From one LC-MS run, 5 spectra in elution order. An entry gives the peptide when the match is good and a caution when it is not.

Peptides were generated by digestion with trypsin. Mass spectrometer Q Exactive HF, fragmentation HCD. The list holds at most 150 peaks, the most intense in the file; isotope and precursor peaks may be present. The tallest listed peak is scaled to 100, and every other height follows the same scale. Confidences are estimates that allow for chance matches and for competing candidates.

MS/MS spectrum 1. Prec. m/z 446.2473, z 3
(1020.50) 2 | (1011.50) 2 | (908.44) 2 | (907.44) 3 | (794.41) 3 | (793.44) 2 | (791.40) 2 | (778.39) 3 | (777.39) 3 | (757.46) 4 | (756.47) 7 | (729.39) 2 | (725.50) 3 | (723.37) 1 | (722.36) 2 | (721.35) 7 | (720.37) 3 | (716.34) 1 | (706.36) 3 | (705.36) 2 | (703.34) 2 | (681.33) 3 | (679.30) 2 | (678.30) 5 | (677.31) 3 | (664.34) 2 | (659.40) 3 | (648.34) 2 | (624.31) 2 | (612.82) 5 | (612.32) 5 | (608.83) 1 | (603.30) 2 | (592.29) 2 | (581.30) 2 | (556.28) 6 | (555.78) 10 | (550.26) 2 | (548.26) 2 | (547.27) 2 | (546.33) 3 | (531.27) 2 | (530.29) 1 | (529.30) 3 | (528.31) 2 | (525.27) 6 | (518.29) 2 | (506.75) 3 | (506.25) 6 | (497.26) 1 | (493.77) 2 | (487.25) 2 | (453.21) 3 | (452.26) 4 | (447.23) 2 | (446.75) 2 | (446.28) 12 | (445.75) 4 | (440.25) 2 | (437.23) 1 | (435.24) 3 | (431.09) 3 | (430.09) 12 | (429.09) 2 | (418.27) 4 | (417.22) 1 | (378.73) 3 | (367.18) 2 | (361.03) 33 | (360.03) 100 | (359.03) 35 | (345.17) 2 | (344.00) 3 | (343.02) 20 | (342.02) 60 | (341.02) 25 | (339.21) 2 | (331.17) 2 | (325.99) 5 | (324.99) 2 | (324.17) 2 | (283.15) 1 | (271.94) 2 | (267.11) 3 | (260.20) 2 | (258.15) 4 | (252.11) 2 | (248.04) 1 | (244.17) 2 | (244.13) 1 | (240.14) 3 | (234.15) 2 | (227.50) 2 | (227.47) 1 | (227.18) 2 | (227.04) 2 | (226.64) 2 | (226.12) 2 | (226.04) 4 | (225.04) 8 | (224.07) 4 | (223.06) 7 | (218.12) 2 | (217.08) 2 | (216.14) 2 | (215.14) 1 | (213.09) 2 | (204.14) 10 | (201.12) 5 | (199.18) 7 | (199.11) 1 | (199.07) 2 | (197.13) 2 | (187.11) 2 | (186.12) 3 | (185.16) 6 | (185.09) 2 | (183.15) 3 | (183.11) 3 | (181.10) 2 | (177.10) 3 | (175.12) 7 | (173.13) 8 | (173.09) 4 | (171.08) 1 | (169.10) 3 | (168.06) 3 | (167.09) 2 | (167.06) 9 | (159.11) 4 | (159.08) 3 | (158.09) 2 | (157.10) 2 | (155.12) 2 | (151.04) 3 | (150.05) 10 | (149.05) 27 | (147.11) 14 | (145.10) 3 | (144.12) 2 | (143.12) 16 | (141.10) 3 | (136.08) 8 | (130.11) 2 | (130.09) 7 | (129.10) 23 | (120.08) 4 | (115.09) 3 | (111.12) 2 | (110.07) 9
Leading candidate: ILVTH[+57.0215]QTGPEGK (speculative) / ILVTHQTGPE[+57.0215]GK (speculative)
Same sequence; the site is what is uncertain.
Annotation, taking the likeliest candidate:
147.11  y1
204.14  y2
167.09  y3++
487.25  y5
244.13  y5++
1011.50  y9
506.25  y9++
555.78  y10++
612.32  y11++
227.18  b2
129.10  y1-H2O
130.09  y1-NH3
186.12  y2-H2O
187.11  y2-NH3
547.27  y10-NH3++
417.22  b7-NH3++
493.77  b9-H2O++
199.18  a2
440.25  prec-H2O+++
110.07  imm H
130.11  y1-H2O M+1
506.75  y9++ M+1
556.28  y10++ M+1
612.82  y11++ M+1

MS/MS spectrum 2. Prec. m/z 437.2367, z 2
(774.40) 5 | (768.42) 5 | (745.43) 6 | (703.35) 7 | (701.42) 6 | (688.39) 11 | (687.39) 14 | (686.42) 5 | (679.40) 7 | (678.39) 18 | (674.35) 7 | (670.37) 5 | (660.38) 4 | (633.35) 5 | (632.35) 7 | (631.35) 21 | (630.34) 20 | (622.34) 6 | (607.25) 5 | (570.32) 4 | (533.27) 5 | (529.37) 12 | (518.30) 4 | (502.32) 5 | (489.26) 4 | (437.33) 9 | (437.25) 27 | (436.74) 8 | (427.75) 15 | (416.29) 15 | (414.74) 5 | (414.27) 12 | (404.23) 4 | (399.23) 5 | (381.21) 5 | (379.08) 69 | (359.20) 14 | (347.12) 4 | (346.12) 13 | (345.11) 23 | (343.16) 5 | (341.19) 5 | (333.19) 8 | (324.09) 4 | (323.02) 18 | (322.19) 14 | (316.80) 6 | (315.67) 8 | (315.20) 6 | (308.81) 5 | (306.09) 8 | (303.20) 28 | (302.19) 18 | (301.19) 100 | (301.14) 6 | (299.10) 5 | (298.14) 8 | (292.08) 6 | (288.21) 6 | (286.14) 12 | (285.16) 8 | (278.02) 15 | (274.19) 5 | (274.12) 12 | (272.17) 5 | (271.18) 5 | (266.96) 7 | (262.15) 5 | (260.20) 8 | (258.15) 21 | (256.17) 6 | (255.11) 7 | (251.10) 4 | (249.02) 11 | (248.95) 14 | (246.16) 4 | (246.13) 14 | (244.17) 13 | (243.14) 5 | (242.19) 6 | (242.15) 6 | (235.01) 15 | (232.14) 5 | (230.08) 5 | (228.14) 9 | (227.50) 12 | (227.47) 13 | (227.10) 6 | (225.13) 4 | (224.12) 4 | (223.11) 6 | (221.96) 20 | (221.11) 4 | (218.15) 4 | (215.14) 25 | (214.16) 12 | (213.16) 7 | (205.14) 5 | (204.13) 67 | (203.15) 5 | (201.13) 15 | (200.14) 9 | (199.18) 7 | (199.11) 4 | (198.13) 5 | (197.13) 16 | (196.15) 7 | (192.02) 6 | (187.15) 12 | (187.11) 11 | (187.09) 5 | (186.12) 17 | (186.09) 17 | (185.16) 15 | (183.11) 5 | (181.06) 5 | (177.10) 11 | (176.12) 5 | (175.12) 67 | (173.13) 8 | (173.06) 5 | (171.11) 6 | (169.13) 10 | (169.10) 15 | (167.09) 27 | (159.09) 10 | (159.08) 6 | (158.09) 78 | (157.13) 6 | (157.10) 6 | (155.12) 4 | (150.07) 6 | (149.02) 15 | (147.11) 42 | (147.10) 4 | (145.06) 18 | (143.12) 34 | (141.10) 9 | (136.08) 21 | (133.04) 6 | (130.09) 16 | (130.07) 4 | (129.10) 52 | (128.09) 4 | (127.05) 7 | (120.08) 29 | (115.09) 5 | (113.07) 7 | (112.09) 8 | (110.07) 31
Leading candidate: [+57.0215]-DGDILVGK (tentative) / D[+57.0215]GDILVGK (speculative)
Same sequence; the site is what is uncertain.
Annotation, taking the likeliest candidate:
147.11  y1
204.13  y2
303.20  y3
416.29  y4
529.37  y5
701.42  y7
173.06  b1
230.08  b2
345.11  b3
129.10  y1-H2O
130.09  y1-NH3
186.12  y2-H2O
187.11  y2-NH3
145.06  a1
205.14  y2 M+1

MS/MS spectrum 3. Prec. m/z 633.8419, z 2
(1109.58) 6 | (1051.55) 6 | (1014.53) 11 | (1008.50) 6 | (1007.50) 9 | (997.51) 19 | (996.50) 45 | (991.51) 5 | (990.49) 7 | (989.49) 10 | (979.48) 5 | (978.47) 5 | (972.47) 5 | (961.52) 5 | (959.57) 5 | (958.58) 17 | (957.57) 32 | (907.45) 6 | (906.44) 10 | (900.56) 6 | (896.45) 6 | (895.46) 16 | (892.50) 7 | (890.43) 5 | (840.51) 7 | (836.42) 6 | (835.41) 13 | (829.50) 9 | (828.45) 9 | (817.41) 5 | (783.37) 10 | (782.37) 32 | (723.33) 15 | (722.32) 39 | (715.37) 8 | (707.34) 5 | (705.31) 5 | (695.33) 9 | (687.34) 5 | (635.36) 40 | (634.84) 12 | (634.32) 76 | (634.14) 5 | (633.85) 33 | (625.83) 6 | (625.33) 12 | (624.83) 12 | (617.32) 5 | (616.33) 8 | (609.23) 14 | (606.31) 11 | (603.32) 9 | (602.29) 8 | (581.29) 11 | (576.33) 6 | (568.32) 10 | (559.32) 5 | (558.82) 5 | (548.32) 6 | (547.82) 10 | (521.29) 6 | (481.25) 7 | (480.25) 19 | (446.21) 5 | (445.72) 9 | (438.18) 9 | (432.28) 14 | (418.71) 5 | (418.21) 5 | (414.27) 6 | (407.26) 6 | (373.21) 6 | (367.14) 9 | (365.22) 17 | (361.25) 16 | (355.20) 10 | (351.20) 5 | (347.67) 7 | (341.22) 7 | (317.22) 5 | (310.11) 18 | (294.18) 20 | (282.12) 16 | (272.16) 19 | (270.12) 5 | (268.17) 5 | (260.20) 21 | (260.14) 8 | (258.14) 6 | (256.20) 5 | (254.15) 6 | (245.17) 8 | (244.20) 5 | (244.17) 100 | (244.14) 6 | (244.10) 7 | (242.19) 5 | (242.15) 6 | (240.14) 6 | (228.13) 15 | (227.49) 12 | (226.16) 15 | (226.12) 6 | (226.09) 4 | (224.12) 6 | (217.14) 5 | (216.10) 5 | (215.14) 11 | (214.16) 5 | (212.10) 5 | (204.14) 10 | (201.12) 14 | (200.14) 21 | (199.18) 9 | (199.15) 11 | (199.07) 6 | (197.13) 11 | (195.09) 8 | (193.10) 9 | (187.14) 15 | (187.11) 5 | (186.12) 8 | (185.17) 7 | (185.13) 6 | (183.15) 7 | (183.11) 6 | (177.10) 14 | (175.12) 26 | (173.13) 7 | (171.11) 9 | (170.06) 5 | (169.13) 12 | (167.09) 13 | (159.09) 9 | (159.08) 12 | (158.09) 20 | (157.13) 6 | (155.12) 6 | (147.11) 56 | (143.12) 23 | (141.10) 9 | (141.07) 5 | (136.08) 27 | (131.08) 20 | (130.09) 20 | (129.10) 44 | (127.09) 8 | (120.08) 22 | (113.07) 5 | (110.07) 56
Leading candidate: N[+0.9840]GHGAGNIIATLK (firm)
PTMs: deamidation on N1
Bonds covered: 11 of 12
Annotation:
147.11  y1
260.20  y2
361.25  y3
432.28  y4
900.56  y9
957.57  y10
547.82  y11++
576.33  y12++
310.11  b3
367.14  b4
438.18  b5
609.23  b7
722.32  b8
835.41  b9
418.21  b9++
906.44  b10
1007.50  b11
129.10  y1-H2O
130.09  y1-NH3
242.19  y2-H2O
414.27  y4-H2O
705.31  b8-NH3
817.41  b9-H2O
989.49  b11-H2O
282.12  a3
624.83  prec-H2O++
625.33  prec-NH3++
633.85  prec++
341.22  int NII
110.07  imm H
418.71  b9++ M+1
625.83  prec-NH3++ M+1
723.33  b8 M+1
836.42  b9 M+1
907.45  b10 M+1
958.58  y10 M+1
959.57  y10 M+2
990.49  b11-H2O M+1
1008.50  b11 M+1

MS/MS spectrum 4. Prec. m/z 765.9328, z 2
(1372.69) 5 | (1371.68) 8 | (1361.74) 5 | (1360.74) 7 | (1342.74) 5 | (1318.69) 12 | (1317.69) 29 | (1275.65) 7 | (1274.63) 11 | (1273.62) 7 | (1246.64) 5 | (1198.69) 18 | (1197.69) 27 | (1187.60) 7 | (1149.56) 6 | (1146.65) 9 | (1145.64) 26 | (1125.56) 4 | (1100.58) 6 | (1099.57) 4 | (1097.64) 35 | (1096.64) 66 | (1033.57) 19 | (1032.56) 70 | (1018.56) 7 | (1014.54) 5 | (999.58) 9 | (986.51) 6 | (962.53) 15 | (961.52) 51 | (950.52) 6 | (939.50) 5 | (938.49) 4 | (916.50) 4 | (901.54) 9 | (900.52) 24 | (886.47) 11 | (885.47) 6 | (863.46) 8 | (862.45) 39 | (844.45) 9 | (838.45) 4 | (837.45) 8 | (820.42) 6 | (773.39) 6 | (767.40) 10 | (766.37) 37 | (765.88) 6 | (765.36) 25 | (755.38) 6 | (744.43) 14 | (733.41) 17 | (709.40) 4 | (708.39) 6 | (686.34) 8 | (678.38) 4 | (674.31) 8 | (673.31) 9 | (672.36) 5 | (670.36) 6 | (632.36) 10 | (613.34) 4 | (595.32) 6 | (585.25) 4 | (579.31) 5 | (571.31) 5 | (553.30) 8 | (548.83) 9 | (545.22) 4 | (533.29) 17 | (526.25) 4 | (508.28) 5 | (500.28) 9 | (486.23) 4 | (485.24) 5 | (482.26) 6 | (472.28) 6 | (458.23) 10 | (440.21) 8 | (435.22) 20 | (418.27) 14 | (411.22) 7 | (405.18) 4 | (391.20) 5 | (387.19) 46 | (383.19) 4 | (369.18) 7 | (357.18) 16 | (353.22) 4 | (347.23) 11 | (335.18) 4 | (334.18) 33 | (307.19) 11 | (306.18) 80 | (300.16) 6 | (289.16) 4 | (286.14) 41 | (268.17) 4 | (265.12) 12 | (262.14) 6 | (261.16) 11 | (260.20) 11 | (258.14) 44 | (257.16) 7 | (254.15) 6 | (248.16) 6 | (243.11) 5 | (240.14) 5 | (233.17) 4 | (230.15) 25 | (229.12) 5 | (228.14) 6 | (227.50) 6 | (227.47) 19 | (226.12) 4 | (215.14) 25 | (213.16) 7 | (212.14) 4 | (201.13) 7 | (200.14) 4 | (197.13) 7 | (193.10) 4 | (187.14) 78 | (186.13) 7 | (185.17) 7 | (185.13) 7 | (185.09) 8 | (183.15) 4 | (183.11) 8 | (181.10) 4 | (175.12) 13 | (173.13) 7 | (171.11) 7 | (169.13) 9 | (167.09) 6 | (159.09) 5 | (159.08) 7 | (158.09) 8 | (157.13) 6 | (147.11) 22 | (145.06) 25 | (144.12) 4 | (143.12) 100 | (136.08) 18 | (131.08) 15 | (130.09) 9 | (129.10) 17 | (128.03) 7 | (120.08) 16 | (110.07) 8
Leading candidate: [+57.0215]-IYTPVGVNQLEIK (good)
PTMs: carbamidomethylation on the N-terminus
Bonds covered: 8 of 12
Annotation:
147.11  y1
260.20  y2
744.43  y6
900.52  y8
999.58  y9
1096.64  y10
548.83  y10++
1197.69  y11
1360.74  y12
171.11  b1
334.18  b2
435.22  b3
129.10  y1-H2O
130.09  y1-NH3
1342.74  y12-H2O
672.36  y12-NH3++
613.34  b5-H2O
670.36  b6-H2O
143.12  a1
306.18  a2
254.15  int PVG
353.22  int PVGV
485.24  int NQLE
136.08  imm Y
144.12  a1 M+1
307.19  a2 M+1
335.18  b2 M+1
1097.64  y10 M+1
1198.69  y11 M+1
1361.74  y12 M+1

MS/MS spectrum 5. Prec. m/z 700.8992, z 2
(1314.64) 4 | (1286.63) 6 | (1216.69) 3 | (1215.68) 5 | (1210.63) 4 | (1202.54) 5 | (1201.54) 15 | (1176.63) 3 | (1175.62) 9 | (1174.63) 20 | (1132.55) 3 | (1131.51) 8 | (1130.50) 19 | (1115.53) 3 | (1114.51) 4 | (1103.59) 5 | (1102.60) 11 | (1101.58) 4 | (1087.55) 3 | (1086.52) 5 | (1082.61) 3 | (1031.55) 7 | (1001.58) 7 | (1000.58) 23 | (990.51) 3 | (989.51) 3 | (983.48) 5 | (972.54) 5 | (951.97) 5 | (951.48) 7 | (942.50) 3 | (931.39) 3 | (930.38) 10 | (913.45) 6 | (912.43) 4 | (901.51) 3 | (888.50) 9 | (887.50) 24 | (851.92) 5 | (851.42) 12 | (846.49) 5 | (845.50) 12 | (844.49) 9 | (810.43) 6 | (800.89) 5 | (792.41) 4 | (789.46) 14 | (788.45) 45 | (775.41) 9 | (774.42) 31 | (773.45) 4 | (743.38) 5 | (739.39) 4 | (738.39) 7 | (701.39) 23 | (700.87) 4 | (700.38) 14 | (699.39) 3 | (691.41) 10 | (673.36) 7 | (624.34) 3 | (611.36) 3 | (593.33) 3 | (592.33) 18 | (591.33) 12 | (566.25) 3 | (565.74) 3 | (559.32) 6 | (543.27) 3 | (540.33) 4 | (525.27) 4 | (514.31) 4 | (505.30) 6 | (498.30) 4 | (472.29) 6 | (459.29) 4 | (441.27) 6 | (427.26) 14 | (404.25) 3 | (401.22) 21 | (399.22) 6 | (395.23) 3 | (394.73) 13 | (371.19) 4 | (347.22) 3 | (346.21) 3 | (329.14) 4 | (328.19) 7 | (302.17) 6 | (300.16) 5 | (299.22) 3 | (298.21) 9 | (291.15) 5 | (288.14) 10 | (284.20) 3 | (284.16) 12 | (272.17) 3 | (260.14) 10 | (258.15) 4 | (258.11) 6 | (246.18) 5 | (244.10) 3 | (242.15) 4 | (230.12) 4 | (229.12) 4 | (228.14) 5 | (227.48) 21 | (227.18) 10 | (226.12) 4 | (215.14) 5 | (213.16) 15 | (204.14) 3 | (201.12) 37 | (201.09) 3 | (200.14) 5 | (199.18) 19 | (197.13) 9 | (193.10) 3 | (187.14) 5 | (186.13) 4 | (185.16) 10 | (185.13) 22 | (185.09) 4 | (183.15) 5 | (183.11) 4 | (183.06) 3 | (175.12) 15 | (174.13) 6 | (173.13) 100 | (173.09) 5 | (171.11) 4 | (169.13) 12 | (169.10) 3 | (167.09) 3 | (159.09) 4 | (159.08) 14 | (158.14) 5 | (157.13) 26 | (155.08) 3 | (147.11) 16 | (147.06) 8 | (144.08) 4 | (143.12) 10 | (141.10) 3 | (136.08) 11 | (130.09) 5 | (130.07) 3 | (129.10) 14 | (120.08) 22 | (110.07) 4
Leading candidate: none found